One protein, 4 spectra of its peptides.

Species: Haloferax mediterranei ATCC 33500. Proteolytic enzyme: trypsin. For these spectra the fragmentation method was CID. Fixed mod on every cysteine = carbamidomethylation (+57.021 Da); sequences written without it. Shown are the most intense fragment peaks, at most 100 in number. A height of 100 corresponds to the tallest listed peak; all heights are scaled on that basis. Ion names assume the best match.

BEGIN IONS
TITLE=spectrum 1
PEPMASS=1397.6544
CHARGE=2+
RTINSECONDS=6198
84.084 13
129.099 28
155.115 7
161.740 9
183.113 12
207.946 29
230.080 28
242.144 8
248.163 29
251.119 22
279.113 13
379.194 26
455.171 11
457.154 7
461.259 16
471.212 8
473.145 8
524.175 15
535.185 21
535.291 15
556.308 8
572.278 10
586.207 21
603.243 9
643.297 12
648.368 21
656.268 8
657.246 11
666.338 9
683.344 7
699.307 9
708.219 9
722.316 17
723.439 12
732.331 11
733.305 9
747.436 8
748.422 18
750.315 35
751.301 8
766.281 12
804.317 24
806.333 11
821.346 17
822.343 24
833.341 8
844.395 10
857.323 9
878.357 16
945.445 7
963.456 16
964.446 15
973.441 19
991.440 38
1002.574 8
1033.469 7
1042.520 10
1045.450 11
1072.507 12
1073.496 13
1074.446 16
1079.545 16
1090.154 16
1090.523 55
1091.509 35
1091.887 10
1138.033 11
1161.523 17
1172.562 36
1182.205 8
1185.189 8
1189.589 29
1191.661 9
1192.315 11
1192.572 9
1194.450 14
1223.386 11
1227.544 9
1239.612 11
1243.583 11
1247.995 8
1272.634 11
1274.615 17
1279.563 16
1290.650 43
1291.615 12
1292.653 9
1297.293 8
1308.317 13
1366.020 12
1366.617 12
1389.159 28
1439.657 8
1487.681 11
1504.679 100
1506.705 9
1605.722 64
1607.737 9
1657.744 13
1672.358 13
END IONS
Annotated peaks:
m/z 1504.679: y14
m/z 1605.722: y15
m/z 1090.523: b10
m/z 1290.650: b12
m/z 991.440: b9
m/z 1172.562: b11-NH3
m/z 750.315: b6
m/z 1189.589: b11
m/z 248.163: y2
m/z 1389.159: prec-NH3^2+
m/z 379.194: y3
m/z 804.317: b7-NH3
m/z 251.119: a2
m/z 648.368: y6
m/z 973.441: b9-H2O
m/z 722.316: a6
m/z 821.346: b7
m/z 1079.545: y21^2+
m/z 878.357: b8
m/z 963.456: a9
m/z 535.291: y5
m/z 1073.496: b10-NH3
m/z 279.113: b2
m/z 1072.507: b10-H2O
m/z 1272.634: b12-H2O
m/z 1487.681: y14-NH3
m/z 844.395: y16-NH3^2+
m/z 747.436: y7
m/z 457.154: int PEDD
Candidate sequences:
- MFEDNIAGLVVTPEDDDGEVLGVMTK	0.99

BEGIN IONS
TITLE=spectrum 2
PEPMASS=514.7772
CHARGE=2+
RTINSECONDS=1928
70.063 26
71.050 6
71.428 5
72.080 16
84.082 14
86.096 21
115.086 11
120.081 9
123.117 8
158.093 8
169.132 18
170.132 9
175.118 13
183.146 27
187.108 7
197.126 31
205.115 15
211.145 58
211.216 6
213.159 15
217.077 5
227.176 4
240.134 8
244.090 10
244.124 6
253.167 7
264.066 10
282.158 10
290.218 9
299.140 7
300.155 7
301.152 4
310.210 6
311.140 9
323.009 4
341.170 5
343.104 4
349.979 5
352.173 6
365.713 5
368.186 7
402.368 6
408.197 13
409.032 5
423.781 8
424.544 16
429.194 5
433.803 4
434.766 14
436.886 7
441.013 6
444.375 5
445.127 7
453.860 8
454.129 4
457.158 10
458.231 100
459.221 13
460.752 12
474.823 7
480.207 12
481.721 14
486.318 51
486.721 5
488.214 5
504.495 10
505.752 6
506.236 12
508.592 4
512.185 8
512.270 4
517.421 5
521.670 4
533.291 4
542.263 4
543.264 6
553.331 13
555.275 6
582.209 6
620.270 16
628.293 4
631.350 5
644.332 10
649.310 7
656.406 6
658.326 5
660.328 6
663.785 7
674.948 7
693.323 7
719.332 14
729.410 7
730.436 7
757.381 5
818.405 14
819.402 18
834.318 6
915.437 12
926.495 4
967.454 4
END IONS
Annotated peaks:
m/z 458.231: y8^2+
m/z 211.145: b2
m/z 183.146: a2
m/z 70.063: P immonium
m/z 86.096: L/I immonium
m/z 72.080: V immonium
m/z 620.270: y5
m/z 818.405: y7
m/z 719.332: y6
m/z 175.118: y1
m/z 915.437: y8
m/z 158.093: y1-NH3
m/z 310.210: b3
m/z 488.214: y4-NH3
Candidate sequences:
- LPVVDSENR	0.90

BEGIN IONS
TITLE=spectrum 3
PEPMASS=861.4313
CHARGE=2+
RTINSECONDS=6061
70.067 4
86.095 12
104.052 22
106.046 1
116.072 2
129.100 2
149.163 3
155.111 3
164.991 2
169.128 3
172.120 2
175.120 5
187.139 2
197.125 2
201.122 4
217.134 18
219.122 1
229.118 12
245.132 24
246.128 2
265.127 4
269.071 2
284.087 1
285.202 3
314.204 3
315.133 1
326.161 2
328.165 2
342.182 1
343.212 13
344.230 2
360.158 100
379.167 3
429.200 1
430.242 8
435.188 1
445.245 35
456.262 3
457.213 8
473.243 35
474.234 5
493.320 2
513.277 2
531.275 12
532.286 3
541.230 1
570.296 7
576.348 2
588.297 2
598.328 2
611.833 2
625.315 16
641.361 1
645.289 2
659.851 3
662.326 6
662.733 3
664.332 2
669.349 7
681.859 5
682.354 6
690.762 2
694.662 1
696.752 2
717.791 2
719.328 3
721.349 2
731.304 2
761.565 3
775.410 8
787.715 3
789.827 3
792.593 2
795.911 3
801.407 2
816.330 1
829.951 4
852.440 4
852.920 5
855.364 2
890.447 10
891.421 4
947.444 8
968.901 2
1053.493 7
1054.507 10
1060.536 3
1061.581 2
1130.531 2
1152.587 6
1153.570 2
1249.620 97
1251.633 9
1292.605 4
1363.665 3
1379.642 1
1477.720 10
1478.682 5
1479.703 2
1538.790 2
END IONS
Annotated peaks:
m/z 360.158: b3
m/z 1249.620: y11
m/z 473.243: b4
m/z 445.245: a4
m/z 245.132: b2
m/z 104.052: M immonium
m/z 217.134: a2
m/z 625.315: y11^2+
m/z 343.212: y3
m/z 229.118: int LD
m/z 86.095: L/I immonium
m/z 890.447: y8
m/z 1477.720: y13
m/z 430.242: y4
m/z 947.444: b8
m/z 775.410: y7
m/z 570.296: b5
m/z 1053.493: y9
m/z 1152.587: y10
m/z 662.326: y6
m/z 175.120: y1
m/z 852.920: prec-NH3^2+
m/z 681.859: y12^2+
m/z 852.440: prec-H2O^2+
m/z 70.067: P immonium
m/z 201.122: int LD-CO
m/z 1292.605: b11
m/z 1060.536: b9
m/z 795.911: y14^2+
m/z 513.277: y5-H2O
m/z 1379.642: b12
Candidate sequences:
- MLDLPVYDLMTSPAR	0.99

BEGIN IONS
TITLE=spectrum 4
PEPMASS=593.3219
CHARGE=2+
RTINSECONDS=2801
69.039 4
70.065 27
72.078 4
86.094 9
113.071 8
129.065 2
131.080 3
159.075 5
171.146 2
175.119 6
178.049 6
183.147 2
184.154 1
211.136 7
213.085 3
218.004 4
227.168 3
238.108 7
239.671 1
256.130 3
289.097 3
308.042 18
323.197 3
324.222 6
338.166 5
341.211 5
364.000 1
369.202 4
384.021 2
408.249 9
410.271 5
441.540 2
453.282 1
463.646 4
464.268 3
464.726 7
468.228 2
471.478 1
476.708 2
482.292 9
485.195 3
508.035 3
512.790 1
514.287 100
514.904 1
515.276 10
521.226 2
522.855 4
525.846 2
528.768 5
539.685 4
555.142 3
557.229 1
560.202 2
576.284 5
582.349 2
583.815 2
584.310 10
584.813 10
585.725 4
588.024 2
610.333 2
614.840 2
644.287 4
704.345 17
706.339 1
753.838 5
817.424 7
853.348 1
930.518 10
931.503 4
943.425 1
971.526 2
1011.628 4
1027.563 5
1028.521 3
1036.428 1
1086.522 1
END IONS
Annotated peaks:
m/z 514.287: y8^2+
m/z 70.065: P immonium
m/z 704.345: y5
m/z 930.518: y7
m/z 584.813: prec-NH3^2+
m/z 584.310: prec-H2O^2+
m/z 86.094: L/I immonium
m/z 482.292: b5
m/z 817.424: y6
m/z 175.119: y1
m/z 159.075: b2
m/z 1027.563: y8
m/z 576.284: y4
m/z 131.080: a2
m/z 289.097: int QC
m/z 256.130: b3
Candidate sequences:
- GTPLIQCQIR	0.99

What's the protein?
CBS domain-containing protein (cbs, I3R769).

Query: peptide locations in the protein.
LPVVDSENR (156-164), MLDLPVYDLMTSPAR (197-211), MFEDNIAGLVVTPEDDDGEVLGVMTK (226-251), GTPLIQCQIR (316-325).

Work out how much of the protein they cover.
60/380 residues (16%).